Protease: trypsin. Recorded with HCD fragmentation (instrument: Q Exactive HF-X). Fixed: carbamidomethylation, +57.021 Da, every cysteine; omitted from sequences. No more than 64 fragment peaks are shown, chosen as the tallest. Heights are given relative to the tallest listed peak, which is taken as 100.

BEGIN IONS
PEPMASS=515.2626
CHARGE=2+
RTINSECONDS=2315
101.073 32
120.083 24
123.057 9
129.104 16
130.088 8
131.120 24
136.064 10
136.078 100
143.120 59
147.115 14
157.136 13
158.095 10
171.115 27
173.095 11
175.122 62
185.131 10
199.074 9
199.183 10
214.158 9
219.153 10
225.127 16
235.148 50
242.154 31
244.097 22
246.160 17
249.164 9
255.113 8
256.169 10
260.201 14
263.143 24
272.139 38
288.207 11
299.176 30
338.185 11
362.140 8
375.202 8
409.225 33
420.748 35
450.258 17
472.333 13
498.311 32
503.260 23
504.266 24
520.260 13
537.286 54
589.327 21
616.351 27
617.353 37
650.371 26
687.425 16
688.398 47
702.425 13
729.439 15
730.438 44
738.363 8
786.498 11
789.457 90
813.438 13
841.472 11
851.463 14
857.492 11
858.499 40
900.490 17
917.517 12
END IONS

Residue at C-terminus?
Arginine (R).

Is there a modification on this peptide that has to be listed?
Modifications to report: none.

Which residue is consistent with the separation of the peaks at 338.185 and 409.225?
The observed gap, 71.040, agrees with the residue mass of alanine (A), 71.037.

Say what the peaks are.
101.073 imm Q; 136.078 imm Y; 158.095 y1-NH3; 175.122 y1; 199.074 b2-H2O; 338.185 y2; 362.140 b3-H2O; 409.225 y3; 520.260 y4-NH3; 537.286 y4; 650.371 y5; 813.438 y6

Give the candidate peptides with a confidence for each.
* ESYLQAYR - 99%
Likely co-fragmented peptide: AVQLIQEAR [z=2] - 171.115 b2; 246.160 y2; 299.176 b3; 375.202 y3; 616.351 y5; 729.439 y6; 857.492 y7